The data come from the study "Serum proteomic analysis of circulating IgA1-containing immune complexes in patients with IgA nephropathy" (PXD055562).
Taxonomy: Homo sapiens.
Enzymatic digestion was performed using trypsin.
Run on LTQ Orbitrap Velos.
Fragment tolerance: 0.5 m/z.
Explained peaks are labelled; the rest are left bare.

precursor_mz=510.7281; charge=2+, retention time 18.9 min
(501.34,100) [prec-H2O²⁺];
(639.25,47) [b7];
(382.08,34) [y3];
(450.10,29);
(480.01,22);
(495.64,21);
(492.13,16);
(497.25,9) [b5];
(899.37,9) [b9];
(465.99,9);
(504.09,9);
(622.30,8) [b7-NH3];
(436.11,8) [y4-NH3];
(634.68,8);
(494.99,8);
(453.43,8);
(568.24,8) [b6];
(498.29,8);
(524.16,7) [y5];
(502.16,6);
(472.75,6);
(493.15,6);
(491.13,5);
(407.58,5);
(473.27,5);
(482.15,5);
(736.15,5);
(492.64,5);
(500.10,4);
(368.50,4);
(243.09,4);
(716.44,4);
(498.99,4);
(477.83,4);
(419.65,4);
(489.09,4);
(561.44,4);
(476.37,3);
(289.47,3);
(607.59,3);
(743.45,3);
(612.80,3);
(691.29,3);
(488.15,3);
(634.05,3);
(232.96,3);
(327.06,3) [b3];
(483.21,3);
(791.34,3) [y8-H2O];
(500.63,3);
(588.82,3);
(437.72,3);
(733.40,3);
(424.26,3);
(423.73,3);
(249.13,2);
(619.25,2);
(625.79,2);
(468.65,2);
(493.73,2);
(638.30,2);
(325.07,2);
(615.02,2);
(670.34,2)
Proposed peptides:
1. NPDAVAAPYC, probability 99%
PTMs: none | Molecular formula: C44H65N11O15S | Precursor error: +3.3 ppm | Intensity explained: 45% | Bond coverage: 5 of 9 | Precursor neutral mass: 1019.442 Da | Peptide ends: one end was not made by the enzyme